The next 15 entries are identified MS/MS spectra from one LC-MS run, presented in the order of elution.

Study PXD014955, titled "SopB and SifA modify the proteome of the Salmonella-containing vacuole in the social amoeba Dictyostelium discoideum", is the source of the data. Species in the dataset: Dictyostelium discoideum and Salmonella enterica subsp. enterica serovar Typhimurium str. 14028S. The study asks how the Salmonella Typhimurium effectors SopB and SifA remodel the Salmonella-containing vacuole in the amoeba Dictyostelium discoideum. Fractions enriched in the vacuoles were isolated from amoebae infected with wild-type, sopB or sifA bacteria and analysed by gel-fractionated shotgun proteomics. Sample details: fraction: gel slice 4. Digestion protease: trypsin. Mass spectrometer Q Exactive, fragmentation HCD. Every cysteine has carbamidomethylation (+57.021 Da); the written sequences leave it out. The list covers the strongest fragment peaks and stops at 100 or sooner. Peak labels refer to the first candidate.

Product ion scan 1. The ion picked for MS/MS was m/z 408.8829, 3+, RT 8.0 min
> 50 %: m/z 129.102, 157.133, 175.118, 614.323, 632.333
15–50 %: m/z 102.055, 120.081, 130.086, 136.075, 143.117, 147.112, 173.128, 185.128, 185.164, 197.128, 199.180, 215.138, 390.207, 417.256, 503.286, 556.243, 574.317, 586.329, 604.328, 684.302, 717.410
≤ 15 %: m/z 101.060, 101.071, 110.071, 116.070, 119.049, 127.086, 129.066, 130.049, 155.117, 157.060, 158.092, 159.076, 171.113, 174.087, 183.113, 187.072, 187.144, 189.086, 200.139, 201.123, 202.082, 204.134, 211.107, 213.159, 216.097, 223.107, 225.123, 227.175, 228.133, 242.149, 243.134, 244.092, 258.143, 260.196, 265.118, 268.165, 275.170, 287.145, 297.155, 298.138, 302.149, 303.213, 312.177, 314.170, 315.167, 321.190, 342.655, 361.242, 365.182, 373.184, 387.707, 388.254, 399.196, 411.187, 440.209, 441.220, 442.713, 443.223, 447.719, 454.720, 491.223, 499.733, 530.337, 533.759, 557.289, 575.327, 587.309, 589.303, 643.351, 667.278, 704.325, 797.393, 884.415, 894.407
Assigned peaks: 175.12 y1 +R | 312.18 y2 +H | 441.22 y3 +E | 556.24 y4 +D | 684.30 y5 +Q | 342.66 y5++ | 797.39 y6 +L | 399.20 y6++ | 884.42 y7 +S | 442.71 y7++ | 499.73 y8++ +N | 227.18 b2 +II | 158.09 y1-NH3 | 667.28 y5-NH3 | 491.22 y8-NH3++ | 199.18 a2 | 101.07 Q immonium | 102.06 E immonium | 110.07 H immonium
Likeliest peptide: IINSLQDEHR, probability 0.99
PTMs: none; Backbone bonds with an ion: 8 of 9; Protein: Eukaryotic translation initiation factor 3 subunit A (eif3A, Q86B20)

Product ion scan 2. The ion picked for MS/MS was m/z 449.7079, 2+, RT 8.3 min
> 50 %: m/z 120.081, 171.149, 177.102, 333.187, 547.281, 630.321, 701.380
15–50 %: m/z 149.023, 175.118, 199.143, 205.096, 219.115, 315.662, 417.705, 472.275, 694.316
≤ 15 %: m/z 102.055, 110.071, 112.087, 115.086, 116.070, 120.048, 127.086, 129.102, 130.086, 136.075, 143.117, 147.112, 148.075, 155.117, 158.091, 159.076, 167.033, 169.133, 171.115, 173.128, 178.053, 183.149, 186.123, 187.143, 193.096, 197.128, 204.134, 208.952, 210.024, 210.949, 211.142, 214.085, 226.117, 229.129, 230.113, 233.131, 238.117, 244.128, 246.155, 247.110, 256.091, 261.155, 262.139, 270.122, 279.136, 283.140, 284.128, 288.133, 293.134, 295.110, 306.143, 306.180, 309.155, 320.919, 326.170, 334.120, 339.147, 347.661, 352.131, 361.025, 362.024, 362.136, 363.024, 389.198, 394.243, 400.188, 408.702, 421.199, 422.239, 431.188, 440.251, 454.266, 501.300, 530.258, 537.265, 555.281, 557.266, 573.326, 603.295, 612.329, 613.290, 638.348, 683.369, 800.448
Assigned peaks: 175.12 y1 +R | 246.16 y2 +A | 333.19 y3 +S | 547.28 y5 +VD | 694.32 y6 +M[+15.9949] | 347.66 y6++ | 421.20 y7++ +F | 205.10 b2 +GF | 352.13 b3 +M[+15.9949] | 158.09 y1-NH3 | 229.13 y2-NH3 | 431.19 y4-NH3 | 530.26 y5-NH3 | 630.32 y6-CH4SO | 315.66 y6-CH4SO++ | 339.15 y6-NH3++ | 389.20 y7-CH4SO++ | 288.13 b3-CH4SO | 334.12 b3-H2O | 177.10 a2 | 417.71 prec-CH4SO++ | 362.14 M[+15.9949]VD internal | 112.09 R-NH3 immonium | 120.08 F immonium
Likeliest peptide: GFM[+15.9949]VDSAR, probability 0.98
PTMs: oxidation on M3; Backbone bonds with an ion: 6 of 7; Protein: Beta-hexosaminidase subunit A1 (hexa1, P13723)
Probably mixed in: VVAGTPLDK (2+), giving 147.11 y1 | 199.14 b2 | 262.14 y2 | 472.28 y4 | 573.33 y5 | 701.38 y7 | 800.45 y8

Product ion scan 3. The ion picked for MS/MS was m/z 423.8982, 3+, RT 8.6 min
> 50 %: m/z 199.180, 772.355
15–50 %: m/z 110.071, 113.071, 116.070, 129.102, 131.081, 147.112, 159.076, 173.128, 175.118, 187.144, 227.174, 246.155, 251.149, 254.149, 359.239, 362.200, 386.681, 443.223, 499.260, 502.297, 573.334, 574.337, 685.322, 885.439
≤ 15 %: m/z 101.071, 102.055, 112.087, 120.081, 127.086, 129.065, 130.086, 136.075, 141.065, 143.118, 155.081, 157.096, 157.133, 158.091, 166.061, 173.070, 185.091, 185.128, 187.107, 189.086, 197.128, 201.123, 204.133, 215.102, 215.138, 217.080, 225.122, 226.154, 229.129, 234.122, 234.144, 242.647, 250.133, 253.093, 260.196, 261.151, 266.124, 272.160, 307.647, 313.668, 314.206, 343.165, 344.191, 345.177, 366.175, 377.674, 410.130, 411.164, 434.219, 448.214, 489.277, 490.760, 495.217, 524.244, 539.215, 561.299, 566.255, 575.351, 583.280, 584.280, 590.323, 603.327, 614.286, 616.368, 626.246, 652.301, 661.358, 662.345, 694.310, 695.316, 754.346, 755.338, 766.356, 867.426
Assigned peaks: 147.11 y1 +K | 234.14 y2 +S | 362.20 y3 +Q | 499.26 y4 +H | 250.13 y4++ | 614.29 y5 +D | 307.65 y5++ | 685.32 y6 +A | 343.17 y6++ | 772.36 y7 +S | 386.68 y7++ | 885.44 y8 +L | 443.22 y8++ | 159.08 b2 +GT | 272.16 b3 +I | 129.10 y1-H2O | 130.09 y1-NH3 | 344.19 y3-H2O | 345.18 y3-NH3 | 754.35 y7-H2O | 377.67 y7-H2O++ | 867.43 y8-H2O | 434.22 y8-H2O++ | 490.76 y9-H2O++ | 141.07 b2-H2O | 254.15 b3-H2O | 131.08 a2 | 314.21 LLS internal | 101.07 Q immonium | 110.07 H immonium
Likeliest peptide: GTILLSADHQSK, probability 0.99
PTMs: none; Backbone bonds with an ion: 10 of 11; Protein: Glutamate dehydrogenase 2 (glud2, Q54VI3)

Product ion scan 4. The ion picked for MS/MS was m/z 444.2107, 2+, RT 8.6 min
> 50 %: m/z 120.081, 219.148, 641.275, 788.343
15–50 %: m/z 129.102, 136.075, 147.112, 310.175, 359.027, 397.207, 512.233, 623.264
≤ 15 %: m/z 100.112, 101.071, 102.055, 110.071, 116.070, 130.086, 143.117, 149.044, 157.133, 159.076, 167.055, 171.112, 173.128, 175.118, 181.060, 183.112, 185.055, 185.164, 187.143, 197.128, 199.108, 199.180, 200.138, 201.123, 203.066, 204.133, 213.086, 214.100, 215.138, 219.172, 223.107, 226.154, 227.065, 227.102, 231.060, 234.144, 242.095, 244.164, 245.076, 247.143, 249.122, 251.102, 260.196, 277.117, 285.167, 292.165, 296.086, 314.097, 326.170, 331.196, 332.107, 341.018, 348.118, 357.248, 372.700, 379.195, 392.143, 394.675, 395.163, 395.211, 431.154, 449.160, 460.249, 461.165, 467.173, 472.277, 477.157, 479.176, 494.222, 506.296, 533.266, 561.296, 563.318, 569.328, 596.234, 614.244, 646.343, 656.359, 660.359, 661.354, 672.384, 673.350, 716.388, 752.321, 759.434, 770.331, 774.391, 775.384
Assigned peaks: 147.11 y1 +K | 310.18 y2 +Y | 397.21 y3 +S | 512.23 y4 +D | 641.28 y5 +E | 788.34 y6 +F | 394.68 y6++ | 247.14 b2 +VF | 129.10 y1-H2O | 130.09 y1-NH3 | 292.17 y2-H2O | 379.20 y3-H2O | 494.22 y4-H2O | 623.26 y5-H2O | 770.33 y6-H2O | 219.15 a2 | 185.06 DS-H2O internal | 203.07 DS internal | 223.11 SY-CO internal | 227.07 ED-H2O internal | 245.08 ED internal | 249.12 FE-CO internal | 251.10 SY internal | 277.12 FE internal | 314.10 EDS-H2O internal | 332.11 EDS internal | 392.14 FED internal | 479.18 FEDS internal | 102.06 E immonium | 120.08 F immonium | 136.08 Y immonium
Likeliest peptide: VFEDSYK, probability 0.99
PTMs: none; Backbone bonds with an ion: 6 of 6; Protein: Vesicle-fusing ATPase (nsfA, Q75JI3)

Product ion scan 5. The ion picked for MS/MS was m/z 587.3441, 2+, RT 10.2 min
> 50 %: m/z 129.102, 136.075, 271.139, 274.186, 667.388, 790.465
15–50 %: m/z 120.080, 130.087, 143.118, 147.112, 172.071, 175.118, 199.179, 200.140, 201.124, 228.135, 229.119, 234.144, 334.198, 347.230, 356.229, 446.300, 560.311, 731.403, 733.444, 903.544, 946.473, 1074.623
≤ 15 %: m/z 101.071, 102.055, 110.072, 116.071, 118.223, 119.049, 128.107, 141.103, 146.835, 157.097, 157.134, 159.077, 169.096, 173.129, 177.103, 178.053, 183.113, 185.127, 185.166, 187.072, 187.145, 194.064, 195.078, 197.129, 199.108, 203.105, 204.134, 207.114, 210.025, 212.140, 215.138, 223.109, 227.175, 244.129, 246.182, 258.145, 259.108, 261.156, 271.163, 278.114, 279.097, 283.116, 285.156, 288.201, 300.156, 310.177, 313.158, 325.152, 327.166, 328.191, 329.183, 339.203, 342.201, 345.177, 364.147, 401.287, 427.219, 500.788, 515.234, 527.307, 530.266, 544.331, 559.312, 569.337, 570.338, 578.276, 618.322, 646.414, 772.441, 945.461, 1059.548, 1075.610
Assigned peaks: 147.11 y1 +K | 234.14 y2 +S | 347.23 y3 +I | 446.30 y4 +V | 646.41 y6 +TV | 733.44 y7 +S | 790.47 y8 +G | 903.54 y9 +L | 1074.62 y11 +GN | 157.10 b2 +VG | 271.14 b3 +N | 130.09 y1-NH3 | 500.79 y10-NH3++ | 129.10 a2 | 258.15 LGS internal | 285.16 GNL internal | 345.18 GSTV internal
Likeliest peptide: VGNLGSTVVISK, probability 0.99
PTMs: none; Backbone bonds with an ion: 10 of 11; Protein: Large ribosomal subunit protein eL22A (rpl22, Q54JE3)

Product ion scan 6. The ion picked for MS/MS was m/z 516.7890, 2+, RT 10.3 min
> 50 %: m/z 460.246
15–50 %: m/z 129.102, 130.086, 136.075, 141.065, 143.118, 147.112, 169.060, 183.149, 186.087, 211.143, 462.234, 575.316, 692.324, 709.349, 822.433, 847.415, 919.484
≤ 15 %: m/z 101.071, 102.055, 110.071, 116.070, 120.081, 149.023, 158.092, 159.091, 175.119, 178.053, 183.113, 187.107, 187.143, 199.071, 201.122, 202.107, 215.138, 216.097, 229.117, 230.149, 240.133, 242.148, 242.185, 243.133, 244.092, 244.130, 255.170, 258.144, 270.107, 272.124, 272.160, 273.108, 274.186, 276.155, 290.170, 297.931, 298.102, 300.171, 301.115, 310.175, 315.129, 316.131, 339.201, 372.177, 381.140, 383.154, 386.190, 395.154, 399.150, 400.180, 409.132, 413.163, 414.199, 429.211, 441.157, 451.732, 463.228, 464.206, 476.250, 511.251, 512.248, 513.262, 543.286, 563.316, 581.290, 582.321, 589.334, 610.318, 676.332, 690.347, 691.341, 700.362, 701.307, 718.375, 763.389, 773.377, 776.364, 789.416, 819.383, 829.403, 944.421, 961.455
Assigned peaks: 147.11 y1 +K | 310.18 y2 +Y | 511.25 y4 +SN | 822.43 y7 +PTL | 919.48 y8 +P | 460.25 y8++ | 211.14 b2 +LP | 129.10 y1-H2O | 130.09 y1-NH3 | 451.73 y8-NH3++ | 183.15 a2 | 513.26 PTLSN internal | 610.32 PPTLSN internal | 676.33 PTLSNY internal | 136.08 Y immonium
Likeliest peptide: LPPTLSNYK, probability 0.90
PTMs: none; Backbone bonds with an ion: 5 of 8; Protein: Uncharacterized protein (DDB_G0281431, Q54TZ1)

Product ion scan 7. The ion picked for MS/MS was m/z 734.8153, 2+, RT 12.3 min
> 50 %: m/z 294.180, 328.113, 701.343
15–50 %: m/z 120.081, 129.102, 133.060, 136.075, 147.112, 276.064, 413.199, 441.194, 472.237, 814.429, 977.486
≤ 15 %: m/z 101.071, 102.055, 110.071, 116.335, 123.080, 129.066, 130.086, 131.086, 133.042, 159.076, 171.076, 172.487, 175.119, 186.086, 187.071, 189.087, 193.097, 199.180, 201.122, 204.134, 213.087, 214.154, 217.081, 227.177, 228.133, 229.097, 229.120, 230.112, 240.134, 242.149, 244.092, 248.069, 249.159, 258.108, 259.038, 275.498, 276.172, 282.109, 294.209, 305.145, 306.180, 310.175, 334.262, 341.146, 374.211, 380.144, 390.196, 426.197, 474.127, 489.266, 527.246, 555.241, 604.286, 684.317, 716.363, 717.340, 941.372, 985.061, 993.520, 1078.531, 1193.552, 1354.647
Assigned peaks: 147.11 y1 +K | 390.20 y3 +NE | 489.27 y4 +V | 604.29 y5 +D | 701.34 y6 +P | 814.43 y7 +I | 977.49 y8 +Y | 1078.53 y9 +T | 1193.55 y10 +D | 276.06 b2 +DC | 129.10 y1-H2O | 130.09 y1-NH3 | 472.24 y4-NH3 | 684.32 y6-NH3 | 474.13 b4-H2O | 248.07 a2 | 380.14 DTY internal | 426.20 PDVN internal | 555.24 PDVNE internal | 102.06 E immonium | 133.04 C(cam) immonium | 136.08 Y immonium
Likeliest peptide: DCDTYIPDVNEK, probability 0.99
PTMs: only the fixed ones; Backbone bonds with an ion: 9 of 11; Protein: Major vault protein beta (mvpB, P54659)

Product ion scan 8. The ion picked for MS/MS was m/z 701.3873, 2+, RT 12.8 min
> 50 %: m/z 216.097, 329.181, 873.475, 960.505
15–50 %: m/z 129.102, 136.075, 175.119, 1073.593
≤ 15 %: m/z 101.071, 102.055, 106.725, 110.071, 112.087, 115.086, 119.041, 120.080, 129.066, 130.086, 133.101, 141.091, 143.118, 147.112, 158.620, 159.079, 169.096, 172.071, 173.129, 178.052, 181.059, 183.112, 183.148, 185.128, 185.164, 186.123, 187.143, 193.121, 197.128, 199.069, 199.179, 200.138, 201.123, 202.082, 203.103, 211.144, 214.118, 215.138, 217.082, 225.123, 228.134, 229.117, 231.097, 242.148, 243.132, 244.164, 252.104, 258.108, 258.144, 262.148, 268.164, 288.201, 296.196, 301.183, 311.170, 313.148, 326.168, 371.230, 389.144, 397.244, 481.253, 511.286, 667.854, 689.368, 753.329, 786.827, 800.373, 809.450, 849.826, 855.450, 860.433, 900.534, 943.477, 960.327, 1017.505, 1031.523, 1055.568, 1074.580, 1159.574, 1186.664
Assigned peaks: 175.12 y1 +R | 262.15 y2 +S | 873.48 y8 | 960.51 y9 +S | 1073.59 y10 +I | 1186.66 y11 +L | 216.10 b2 +TN | 329.18 b3 +L | 943.48 y9-NH3 | 1055.57 y10-H2O | 199.07 b2-NH3 | 311.17 b3-H2O | 511.29 b5-H2O | 301.18 a3 | 173.13 IS-CO internal | 183.11 IS-H2O internal | 200.14 NL-CO internal | 201.12 IS internal | 228.13 NL internal | 313.15 PSQ internal | 101.07 Q immonium | 112.09 R-NH3 immonium
Likeliest peptide: TNLISPSQSVLSR, probability 0.99
PTMs: none; Backbone bonds with an ion: 6 of 12; Protein: eIF-2-alpha kinase activator GCN1 (gcn1, Q54WR2)

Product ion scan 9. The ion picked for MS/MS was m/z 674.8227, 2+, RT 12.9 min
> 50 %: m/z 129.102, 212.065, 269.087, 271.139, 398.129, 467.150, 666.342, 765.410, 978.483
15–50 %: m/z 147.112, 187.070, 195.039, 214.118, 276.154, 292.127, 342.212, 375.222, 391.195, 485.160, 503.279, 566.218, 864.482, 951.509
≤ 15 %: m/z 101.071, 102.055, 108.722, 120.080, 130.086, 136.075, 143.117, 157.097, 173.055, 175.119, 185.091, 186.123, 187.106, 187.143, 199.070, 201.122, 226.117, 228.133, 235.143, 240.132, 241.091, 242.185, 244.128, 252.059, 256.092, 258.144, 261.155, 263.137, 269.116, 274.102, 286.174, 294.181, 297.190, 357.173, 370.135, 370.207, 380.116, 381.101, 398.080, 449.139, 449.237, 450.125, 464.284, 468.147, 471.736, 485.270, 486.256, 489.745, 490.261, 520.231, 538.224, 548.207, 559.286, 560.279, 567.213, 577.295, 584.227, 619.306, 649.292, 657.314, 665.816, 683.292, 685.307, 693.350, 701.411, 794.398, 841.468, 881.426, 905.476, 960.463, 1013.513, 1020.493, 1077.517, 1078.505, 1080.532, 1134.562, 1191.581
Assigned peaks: 147.11 y1 +K | 261.16 y2 +N | 701.41 y6 | 905.48 y8 +GM[+15.9949] | 1020.49 y9 +D | 1077.52 y10 +G | 173.06 b2 +DG | 129.10 y1-H2O | 130.09 y1-NH3 | 342.21 y3-H2O | 841.47 y8-CH4SO | 584.23 b7-CH4SO | 244.13 a3 | 665.82 prec-H2O++
Likeliest peptide: DGVGDGM[+15.9949]LDLVNK, probability 0.90
PTMs: oxidation on M7; Backbone bonds with an ion: 7 of 12; Protein: Argonaut-like protein (agnA, Q7KWS3)

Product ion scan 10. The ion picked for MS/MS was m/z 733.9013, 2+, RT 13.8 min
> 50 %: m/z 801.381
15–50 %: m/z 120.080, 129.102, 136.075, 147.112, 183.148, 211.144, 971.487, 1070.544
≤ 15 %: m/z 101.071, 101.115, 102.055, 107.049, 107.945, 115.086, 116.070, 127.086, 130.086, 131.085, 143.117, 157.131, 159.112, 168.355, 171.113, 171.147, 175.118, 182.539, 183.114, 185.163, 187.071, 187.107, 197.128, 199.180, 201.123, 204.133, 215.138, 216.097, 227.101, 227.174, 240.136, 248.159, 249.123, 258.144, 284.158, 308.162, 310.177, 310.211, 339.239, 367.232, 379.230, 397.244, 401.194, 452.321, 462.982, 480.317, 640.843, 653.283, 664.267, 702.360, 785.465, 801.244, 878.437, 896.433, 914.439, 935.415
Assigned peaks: 175.12 y1 +R | 801.38 y7 | 401.19 y7++ | 971.49 y9 +GL | 1070.54 y10 +V | 640.84 y12++ +PL | 187.11 b2 +SV | 284.16 b3 +P | 397.24 b4 +L | 379.23 b4-H2O | 159.11 a2 | 310.21 VPL internal | 367.23 PLVG internal | 480.32 PLVGL internal | 101.07 Q immonium | 102.06 E immonium
Likeliest peptide: SVPLVGLPGTNQER, probability 0.90
PTMs: none; Backbone bonds with an ion: 6 of 13; Protein: Nucleoside diphosphate kinase, mitochondrial (ndkM, P34093)

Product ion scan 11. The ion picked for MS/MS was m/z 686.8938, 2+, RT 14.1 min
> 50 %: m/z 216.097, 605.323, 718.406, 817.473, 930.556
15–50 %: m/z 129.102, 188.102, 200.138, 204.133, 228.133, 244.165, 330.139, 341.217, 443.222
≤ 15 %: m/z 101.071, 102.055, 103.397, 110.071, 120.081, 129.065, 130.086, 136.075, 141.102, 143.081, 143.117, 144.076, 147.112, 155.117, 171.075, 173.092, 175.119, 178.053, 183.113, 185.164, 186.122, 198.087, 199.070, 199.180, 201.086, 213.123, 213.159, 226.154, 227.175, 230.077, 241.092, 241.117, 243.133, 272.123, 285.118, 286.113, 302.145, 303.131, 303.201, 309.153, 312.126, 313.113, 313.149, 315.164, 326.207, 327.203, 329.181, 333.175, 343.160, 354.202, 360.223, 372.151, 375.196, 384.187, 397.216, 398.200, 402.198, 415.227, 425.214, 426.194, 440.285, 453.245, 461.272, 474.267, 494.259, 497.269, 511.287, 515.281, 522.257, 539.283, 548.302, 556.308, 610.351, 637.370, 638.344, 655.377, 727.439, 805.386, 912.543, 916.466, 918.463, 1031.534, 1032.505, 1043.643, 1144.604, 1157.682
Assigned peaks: 147.11 y1 +K | 204.13 y2 +G | 303.20 y3 +V | 360.22 y4 +G | 461.27 y5 +T | 548.30 y6 +S | 605.32 y7 +G | 718.41 y8 +L | 817.47 y9 +V | 930.56 y10 +L | 1043.64 y11 +I | 1157.68 y12 +N | 216.10 b2 +NT | 330.14 b3 +N | 443.22 b4 +I | 556.31 b5 +L | 655.38 b6 +V | 129.10 y1-H2O | 130.09 y1-NH3 | 186.12 y2-H2O | 912.54 y10-H2O | 198.09 b2-H2O | 199.07 b2-NH3 | 312.13 b3-H2O | 313.11 b3-NH3 | 425.21 b4-H2O | 426.19 b4-NH3 | 539.28 b5-NH3 | 638.34 b6-NH3 | 188.10 a2 | 302.15 a3 | 415.23 a4 | 185.16 LV-CO internal | 199.18 IL-CO internal | 200.14 NI-CO internal | 213.16 LV internal | 227.18 IL internal | 228.13 NI internal | 303.13 GSTG internal | 315.16 TGVG internal | 329.18 TNI internal | 341.22 NIL internal | 440.29 NILV internal
Likeliest peptide: NTNILVLGSTGVGK, probability 0.99
PTMs: none; Backbone bonds with an ion: 12 of 13; Protein: AAA ATPase domain-containing protein (DD8-14, Q58A41)

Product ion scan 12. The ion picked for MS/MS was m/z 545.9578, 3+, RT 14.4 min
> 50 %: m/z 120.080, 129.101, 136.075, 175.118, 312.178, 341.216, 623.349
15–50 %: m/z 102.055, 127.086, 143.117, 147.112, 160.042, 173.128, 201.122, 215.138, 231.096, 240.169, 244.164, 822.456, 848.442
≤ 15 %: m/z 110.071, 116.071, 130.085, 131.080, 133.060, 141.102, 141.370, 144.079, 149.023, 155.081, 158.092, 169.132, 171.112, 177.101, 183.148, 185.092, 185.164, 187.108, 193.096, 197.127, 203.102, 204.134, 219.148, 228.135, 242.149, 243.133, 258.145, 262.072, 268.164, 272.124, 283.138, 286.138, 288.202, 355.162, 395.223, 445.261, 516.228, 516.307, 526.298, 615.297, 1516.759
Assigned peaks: 147.11 y1 +K | 244.16 y2 +P | 341.22 y3 +P | 171.11 y3++ | 526.30 y5 +GQ | 623.35 y6 +P | 312.18 y6++ | 231.10 b2 +TE | 516.23 b5 +IDG | 615.30 b6 +V | 129.10 y1-H2O | 130.09 y1-NH3 | 203.10 a2 | 268.16 GLP internal | 272.12 DGV internal | 283.14 PGQ internal | 286.14 IDG internal | 102.06 E immonium
Likeliest peptide: TEIDGVVEGLPGQPPK, probability 0.99
PTMs: none; Backbone bonds with an ion: 8 of 15; Protein: Eukaryotic translation initiation factor 3 subunit D (eif3d, Q554U9)

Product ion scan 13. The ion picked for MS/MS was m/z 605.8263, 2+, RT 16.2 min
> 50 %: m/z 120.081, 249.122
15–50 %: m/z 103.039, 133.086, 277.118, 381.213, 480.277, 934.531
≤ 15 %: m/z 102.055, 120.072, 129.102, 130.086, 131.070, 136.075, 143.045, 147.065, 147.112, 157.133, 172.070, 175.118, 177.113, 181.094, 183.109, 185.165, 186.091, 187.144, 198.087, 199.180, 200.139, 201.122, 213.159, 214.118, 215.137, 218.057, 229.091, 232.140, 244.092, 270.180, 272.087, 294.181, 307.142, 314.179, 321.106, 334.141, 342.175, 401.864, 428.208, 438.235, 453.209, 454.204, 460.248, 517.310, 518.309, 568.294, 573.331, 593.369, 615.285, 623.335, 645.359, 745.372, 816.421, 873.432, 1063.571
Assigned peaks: 147.11 y1 +K | 294.18 y2 +F | 381.21 y3 +S | 480.28 y4 +V | 593.37 y5 +I | 934.53 y9 | 1063.57 y10 +E | 277.12 b2 +FE | 334.14 b3 +G | 129.10 y1-H2O | 130.09 y1-NH3 | 249.12 a2 | 172.07 GN internal | 185.17 IV-CO internal | 213.16 IV internal | 229.09 GGN internal | 244.09 EGG internal | 342.18 GGNL internal | 102.06 E immonium | 120.08 F immonium
Likeliest peptide: FEGGNLIVSFK, probability 0.99
PTMs: none; Backbone bonds with an ion: 8 of 10; Protein: Uncharacterized protein (DDB_G0290465, Q54G31)

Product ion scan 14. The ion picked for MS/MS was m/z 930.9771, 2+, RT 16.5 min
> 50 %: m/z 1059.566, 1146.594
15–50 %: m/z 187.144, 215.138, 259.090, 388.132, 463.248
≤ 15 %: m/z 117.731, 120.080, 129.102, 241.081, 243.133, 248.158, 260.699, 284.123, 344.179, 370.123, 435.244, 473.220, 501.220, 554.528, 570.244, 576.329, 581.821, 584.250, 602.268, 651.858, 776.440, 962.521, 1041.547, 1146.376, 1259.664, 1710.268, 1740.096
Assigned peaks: 248.16 y2 +TK | 463.25 y4 +SQ | 576.33 y5 +L | 776.44 y7 +SL | 962.52 y9 +GE | 1059.57 y10 +P | 1146.59 y11 +S | 1259.66 y12 +L | 215.14 b2 +TI | 344.18 b3 +E | 473.22 b4 +E | 602.27 b5 +E | 129.10 y1-H2O | 1041.55 y10-H2O | 584.25 b5-H2O | 187.14 a2 | 241.08 EE-H2O internal | 243.13 IE internal | 259.09 EE internal | 284.12 PGE internal | 370.12 EEE-H2O internal | 388.13 EEE internal | 501.22 IEEE internal
Likeliest peptide: TIEEELSPGESLLSQTK, probability 0.99
PTMs: none; Backbone bonds with an ion: 11 of 16; Protein: Ras GTPase-activating-like protein rgaA (rgaA, Q54K32)

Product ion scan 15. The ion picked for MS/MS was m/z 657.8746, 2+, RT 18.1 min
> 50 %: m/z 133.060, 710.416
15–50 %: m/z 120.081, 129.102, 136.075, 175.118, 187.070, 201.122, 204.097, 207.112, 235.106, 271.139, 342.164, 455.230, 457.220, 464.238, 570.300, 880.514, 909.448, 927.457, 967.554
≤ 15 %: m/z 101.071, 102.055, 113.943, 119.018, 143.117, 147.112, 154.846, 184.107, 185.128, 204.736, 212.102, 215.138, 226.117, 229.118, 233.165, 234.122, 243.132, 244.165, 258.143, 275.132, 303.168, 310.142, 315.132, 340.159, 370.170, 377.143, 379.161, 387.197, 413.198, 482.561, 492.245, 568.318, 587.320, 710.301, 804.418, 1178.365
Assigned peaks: 175.12 y1 +R | 387.20 y3 +PD | 710.42 y6 +PLL | 880.51 y8 +GI | 967.55 y9 +S | 235.11 b2 +YA | 492.25 b5 +ISG | 370.17 y3-NH3 | 587.32 b6-H2O | 207.11 a2 | 258.14 ISG internal | 136.08 Y immonium
Likeliest peptide: YAISGIPLLPDR, probability 0.99
PTMs: none; Backbone bonds with an ion: 7 of 11; Protein: Peptidase S9 prolyl oligopeptidase catalytic domain-containing protein (DDB_G0280159, Q54VS8)